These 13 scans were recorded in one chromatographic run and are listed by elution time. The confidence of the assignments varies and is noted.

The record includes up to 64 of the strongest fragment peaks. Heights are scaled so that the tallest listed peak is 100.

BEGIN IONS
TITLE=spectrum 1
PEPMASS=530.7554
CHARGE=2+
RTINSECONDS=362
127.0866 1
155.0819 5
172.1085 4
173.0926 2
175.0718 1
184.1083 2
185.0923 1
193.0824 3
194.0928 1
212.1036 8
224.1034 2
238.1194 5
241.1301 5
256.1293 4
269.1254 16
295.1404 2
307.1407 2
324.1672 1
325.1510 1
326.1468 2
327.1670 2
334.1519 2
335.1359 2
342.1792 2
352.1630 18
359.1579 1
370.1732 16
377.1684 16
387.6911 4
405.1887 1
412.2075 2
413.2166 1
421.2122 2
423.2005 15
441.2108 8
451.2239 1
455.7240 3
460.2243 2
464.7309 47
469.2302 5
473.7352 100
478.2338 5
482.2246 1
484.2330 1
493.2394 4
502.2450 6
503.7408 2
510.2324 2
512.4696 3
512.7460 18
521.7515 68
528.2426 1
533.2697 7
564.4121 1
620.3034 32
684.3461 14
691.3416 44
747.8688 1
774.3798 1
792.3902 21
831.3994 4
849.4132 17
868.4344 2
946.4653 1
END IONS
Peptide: GGPGTASRPSSS (prob. 99%)
Protein: Vimentin (VIM, P08670) | Residues whose order the peaks leave open: P9-S10
What each peak is: internal GP-CO = 127.0866, internal GP = 155.0819, internal TA = 173.0926, y2-H2O = 175.0718, a3 = 184.1083, internal PS = 185.0923, y2 = 193.0824, b3-H2O = 194.0928, b3 = 212.1036, internal PGT-H2O = 238.1194, a4 = 241.1301, internal PGT = 256.1293, b4 = 269.1254, internal PGTA = 327.1670, a5 = 342.1792, b5-H2O = 352.1630, y4-H2O = 359.1579, b5 = 370.1732, y4 = 377.1684, y8-H2O²⁺ = 387.6911, a6 = 413.2166, b6-H2O = 423.2005, b6 = 441.2108, y10-H2O²⁺ = 464.7309, b11-H2O²⁺ = 469.2302, y10²⁺ = 473.7352, b11²⁺ = 478.2338, y11-H2O²⁺ = 493.2394, y11²⁺ = 502.2450, b7-H2O = 510.2324, p-H2O²⁺ = 521.7515, b7 = 528.2426, y5 = 533.2697, y6 = 620.3034, b8 = 684.3461, y7 = 691.3416, y8-H2O = 774.3798, y8 = 792.3902, y9-H2O = 831.3994, y9 = 849.4132, b10 = 868.4344, y10 = 946.4653

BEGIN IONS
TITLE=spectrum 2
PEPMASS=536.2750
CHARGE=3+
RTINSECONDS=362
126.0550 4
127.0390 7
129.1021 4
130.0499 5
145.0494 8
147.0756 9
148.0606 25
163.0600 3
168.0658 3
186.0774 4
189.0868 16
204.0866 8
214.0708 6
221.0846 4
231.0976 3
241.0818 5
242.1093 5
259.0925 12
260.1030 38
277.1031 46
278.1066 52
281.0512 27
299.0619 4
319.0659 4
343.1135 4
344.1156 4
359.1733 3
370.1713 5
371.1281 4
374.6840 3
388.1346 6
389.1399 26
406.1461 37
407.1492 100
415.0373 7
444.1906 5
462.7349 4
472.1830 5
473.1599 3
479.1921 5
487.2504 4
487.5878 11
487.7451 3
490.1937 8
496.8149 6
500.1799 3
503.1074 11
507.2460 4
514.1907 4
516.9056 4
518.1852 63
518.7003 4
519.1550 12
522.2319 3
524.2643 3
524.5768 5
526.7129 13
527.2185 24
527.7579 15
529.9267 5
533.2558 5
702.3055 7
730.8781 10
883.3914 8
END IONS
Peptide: no reliable match

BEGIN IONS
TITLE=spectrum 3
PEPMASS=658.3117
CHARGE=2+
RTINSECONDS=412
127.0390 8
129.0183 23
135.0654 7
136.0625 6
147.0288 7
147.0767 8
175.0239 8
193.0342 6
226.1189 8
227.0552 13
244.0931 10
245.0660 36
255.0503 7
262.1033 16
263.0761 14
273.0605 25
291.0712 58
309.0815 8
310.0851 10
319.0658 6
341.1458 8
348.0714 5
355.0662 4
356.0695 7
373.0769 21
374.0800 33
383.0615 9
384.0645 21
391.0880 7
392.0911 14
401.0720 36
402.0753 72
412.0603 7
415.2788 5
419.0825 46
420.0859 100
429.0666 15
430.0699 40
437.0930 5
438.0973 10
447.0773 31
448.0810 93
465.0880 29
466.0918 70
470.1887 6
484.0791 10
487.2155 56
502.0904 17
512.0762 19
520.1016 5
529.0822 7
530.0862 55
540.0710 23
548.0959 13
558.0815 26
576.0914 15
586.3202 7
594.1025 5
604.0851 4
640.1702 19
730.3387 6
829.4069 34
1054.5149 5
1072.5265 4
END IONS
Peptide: NETQKEVPQDQ (prob. 90%)
Protein: Small ribosomal subunit protein mS23 (MRPS23, Q9Y3D9) | Residues whose order the peaks leave open: N1-E2, T3-E6, P8-Q9
What each peak is: y1 = 147.0767, b2 = 244.0931, y2 = 262.1033, y4-NH3 = 470.1887, y4 = 487.2155, b6 = 730.3387, b7 = 829.4069, b9 = 1054.5149, y9 = 1072.5265

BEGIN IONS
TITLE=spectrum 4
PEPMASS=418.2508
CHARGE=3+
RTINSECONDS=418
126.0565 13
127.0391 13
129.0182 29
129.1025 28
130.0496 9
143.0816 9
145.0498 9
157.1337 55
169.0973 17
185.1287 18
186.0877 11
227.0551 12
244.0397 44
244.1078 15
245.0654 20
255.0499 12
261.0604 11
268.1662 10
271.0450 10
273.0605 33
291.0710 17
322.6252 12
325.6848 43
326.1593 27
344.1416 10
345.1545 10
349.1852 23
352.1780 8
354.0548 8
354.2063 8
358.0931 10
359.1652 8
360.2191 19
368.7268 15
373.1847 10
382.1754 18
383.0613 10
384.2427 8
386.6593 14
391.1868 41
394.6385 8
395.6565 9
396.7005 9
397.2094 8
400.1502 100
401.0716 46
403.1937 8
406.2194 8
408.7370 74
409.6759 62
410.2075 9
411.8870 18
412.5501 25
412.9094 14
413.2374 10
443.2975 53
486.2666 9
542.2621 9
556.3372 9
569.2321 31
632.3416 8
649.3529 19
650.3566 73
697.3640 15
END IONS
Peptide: AAKSQPNIPKAK (prob. 85%); or another sequence or form (prob. 15%)
Protein: 7-dehydrocholesterol reductase (DHCR7, Q9UBM7) | Residues whose order the peaks leave open: K3-Q5, P6-N7, P9-K12
What each peak is: y1-H2O = 129.1025, b2 = 143.0816, b7²⁺ = 349.1852, y7²⁺ = 384.2427, b8-NH3²⁺ = 397.2094, y4 = 443.2975, b5 = 486.2666, b7 = 697.3640

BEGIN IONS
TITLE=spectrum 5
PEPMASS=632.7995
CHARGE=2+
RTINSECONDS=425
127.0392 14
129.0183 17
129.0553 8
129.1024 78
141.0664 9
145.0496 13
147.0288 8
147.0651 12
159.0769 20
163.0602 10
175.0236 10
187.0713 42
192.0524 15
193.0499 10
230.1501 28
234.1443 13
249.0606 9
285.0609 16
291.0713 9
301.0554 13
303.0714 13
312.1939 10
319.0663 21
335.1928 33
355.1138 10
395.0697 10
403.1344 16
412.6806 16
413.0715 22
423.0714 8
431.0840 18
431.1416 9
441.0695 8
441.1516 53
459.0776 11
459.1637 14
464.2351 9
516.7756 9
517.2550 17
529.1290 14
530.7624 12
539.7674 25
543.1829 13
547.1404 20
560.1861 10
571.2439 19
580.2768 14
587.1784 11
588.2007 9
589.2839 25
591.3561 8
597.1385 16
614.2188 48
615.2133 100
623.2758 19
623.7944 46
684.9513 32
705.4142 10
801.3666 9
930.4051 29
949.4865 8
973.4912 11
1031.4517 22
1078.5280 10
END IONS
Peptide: GEEDEKLETKS (prob. 99%)
Protein: Transmembrane protein 65 (TMEM65, Q6PI78) | Residues whose order the peaks leave open: G1-E2, K6-L7
What each peak is: a2 = 159.0769, b2 = 187.0713, y2 = 234.1443, y3 = 335.1928, b4 = 431.1416, y4 = 464.2351, y9-H2O²⁺ = 530.7624, y9²⁺ = 539.7674, b5 = 560.1861, b10²⁺ = 580.2768, p-H2O²⁺ = 623.7944, y6 = 705.4142, b7 = 801.3666, b8 = 930.4051, y8 = 949.4865, b9 = 1031.4517, y9 = 1078.5280

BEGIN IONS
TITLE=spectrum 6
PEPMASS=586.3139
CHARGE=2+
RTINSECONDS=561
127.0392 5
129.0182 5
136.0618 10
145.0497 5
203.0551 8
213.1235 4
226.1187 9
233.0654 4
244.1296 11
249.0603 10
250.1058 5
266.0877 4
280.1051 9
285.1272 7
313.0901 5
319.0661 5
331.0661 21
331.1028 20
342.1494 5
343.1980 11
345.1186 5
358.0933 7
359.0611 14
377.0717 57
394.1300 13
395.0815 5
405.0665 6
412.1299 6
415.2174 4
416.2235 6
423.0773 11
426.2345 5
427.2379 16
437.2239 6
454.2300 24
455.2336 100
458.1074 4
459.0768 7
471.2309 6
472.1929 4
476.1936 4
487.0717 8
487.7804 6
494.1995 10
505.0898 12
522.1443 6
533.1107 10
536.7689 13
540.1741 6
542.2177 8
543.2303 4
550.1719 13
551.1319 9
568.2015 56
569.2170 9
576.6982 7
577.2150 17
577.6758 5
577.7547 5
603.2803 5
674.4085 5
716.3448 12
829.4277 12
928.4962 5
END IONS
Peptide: GSVVINARNQN (prob. 60%); or another sequence or form (prob. 40%)
What each peak is: b3-H2O = 226.1187, b3 = 244.1296, b4 = 343.1980, y7²⁺ = 415.2174, y6 = 716.3448, y7 = 829.4277, y8 = 928.4962

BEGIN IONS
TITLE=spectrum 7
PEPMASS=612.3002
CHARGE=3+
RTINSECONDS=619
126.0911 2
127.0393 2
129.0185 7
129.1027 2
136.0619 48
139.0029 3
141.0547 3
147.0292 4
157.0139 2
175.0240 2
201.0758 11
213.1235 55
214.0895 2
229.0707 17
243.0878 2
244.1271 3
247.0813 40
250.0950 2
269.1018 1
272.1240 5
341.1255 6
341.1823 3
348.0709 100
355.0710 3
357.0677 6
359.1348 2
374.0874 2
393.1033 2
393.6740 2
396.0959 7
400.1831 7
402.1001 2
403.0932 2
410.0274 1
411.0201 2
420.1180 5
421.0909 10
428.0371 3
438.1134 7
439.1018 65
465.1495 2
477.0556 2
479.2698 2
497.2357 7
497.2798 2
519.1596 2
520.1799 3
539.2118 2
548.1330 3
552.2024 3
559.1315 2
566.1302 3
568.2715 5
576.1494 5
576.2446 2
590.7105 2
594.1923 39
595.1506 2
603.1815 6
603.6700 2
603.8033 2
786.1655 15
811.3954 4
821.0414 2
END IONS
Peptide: no peptide assigned

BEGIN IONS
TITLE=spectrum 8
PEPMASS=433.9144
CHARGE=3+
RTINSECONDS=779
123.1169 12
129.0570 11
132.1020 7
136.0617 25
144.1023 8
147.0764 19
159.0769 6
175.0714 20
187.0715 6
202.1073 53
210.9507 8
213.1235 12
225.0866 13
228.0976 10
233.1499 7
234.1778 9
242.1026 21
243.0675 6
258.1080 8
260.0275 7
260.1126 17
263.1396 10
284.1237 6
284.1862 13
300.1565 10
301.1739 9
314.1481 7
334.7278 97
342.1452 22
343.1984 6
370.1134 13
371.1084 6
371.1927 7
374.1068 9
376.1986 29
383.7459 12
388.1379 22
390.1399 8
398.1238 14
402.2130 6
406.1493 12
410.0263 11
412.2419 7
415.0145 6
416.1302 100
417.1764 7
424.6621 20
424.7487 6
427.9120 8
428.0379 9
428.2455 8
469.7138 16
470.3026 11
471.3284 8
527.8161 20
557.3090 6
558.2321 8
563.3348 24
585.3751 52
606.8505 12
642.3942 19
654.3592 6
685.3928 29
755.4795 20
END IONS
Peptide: SSADAILGNPKVK (prob. 99%)
Protein: Hemoglobin fetal subunit beta (P02081) | Residues whose order the peaks leave open: A5-I6, P10-K13
What each peak is: a2 = 147.0764, b2 = 175.0714, b3-H2O = 228.0976, internal ADA = 258.1080, internal DAI = 300.1565, internal ADAI = 371.1927, p-H2O³⁺ = 427.9120, p-H2O³⁺+i = 428.2455, y9²⁺ = 470.3026, y4 = 471.3284, y10²⁺ = 527.8161, y11²⁺ = 563.3348, y5 = 585.3751, y12²⁺ = 606.8505, y6 = 642.3942, y7 = 755.4795

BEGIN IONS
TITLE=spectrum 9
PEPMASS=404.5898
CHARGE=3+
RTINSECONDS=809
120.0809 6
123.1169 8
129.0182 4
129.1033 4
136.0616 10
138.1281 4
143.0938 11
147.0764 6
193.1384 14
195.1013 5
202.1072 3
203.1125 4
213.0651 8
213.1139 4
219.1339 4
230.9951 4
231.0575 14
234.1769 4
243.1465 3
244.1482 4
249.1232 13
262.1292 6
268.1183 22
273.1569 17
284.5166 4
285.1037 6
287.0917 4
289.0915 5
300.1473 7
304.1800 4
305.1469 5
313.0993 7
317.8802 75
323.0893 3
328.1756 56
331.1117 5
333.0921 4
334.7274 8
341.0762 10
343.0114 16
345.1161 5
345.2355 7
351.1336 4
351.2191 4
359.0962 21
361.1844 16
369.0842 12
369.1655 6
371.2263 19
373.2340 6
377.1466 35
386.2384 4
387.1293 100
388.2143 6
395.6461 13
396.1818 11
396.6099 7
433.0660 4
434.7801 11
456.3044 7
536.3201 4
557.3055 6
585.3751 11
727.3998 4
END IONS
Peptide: unassigned

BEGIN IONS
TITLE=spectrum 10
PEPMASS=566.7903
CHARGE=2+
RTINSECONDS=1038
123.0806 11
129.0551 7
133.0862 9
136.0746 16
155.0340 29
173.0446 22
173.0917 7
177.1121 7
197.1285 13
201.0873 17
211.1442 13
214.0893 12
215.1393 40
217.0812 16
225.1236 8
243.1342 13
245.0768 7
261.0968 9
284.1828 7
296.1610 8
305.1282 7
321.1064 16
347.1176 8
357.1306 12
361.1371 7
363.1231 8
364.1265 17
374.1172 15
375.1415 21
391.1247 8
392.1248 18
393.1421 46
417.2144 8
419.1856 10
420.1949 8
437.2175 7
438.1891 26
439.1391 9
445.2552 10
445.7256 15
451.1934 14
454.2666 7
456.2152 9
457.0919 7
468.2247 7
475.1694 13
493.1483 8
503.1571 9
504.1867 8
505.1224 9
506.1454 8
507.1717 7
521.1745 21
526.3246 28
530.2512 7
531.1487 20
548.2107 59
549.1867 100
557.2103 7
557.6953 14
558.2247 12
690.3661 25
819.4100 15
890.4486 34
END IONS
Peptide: ELAEDDSILK (prob. 60%); or another sequence or form (prob. 40%)
What each peak is: a2 = 215.1393, b2-H2O = 225.1236, b2 = 243.1342, b3-H2O = 296.1610, y8-NH3²⁺ = 437.2175, y8²⁺ = 445.7256, y6 = 690.3661, y7 = 819.4100, y8 = 890.4486

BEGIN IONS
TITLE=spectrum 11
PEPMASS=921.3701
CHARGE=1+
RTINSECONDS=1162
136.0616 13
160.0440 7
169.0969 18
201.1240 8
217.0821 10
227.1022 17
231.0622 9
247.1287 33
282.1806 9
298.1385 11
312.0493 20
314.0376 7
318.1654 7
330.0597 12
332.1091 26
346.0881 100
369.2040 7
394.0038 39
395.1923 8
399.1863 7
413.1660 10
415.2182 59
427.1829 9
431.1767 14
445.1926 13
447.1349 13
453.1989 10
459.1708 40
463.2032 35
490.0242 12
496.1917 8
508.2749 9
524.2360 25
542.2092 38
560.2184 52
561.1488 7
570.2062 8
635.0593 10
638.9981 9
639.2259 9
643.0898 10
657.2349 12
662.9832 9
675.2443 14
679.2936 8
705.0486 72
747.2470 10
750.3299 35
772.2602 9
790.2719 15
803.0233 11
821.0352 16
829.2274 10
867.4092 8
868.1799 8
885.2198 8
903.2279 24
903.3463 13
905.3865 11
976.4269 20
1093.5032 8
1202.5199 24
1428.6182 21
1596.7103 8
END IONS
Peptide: DDDITDDI (prob. 45%); or DDDLTDDI (prob. 45%)
Leucine and isoleucine cannot be told apart here.
What each peak is under the best match: b2 = 231.0622, y2 = 247.1287, internal TDD = 332.1091, b3 = 346.0881, a4 = 431.1767, y4-H2O = 445.1926, b4 = 459.1708, y4 = 463.2032, b5-H2O = 542.2092, b5 = 560.2184, b6-H2O = 657.2349, b6 = 675.2443, b7-H2O = 772.2602, b7 = 790.2719

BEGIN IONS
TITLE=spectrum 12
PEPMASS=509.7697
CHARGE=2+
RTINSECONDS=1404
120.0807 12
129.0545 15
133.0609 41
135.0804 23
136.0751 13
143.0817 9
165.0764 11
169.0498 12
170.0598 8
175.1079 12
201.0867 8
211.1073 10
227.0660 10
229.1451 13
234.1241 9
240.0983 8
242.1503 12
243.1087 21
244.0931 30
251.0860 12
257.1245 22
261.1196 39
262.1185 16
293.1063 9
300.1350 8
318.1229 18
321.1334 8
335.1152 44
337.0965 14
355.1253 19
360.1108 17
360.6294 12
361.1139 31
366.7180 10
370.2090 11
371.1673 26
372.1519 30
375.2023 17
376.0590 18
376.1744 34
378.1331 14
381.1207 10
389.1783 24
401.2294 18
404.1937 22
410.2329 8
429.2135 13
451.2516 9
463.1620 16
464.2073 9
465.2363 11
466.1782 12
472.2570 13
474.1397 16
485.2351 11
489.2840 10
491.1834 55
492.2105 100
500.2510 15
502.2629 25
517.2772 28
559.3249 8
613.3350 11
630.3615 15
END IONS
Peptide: AANFLLQQN (prob. 99%)
Protein: UV excision repair protein RAD23 homolog B (RAD23B, P54727) | Residues whose order the peaks leave open: none
What each peak is: immonium F = 120.0807, y1 = 133.0609, b2 = 143.0817, b3-NH3 = 240.0983, y2-H2O = 243.1087, y2-NH3 = 244.0931, b3 = 257.1245, y2 = 261.1196, internal LQQ = 370.2090, y3-H2O = 371.1673, y3-NH3 = 372.1519, internal NFL = 375.2023, y3 = 389.1783, b4 = 404.1937, y4-NH3 = 485.2351, a5 = 489.2840, b5-NH3 = 500.2510, y4 = 502.2629, b5 = 517.2772, b6-NH3 = 613.3350, b6 = 630.3615

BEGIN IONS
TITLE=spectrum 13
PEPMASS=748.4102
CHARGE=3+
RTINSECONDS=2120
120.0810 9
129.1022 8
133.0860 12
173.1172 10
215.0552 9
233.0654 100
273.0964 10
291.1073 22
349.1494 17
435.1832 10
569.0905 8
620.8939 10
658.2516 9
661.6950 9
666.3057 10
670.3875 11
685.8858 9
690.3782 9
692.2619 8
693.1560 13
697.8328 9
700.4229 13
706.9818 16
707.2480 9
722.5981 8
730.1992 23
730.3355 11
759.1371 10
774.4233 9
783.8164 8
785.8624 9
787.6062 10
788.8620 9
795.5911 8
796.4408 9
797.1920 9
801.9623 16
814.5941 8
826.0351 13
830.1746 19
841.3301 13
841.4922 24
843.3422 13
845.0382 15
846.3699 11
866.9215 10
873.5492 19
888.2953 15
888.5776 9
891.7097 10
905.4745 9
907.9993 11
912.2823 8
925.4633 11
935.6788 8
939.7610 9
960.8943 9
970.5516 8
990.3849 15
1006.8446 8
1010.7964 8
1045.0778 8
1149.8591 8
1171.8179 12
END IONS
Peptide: no confident match

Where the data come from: The sample originates from Homo sapiens. Which protease was used? None; the peptides were measured undigested. The technique used to fragment the peptides was HCD.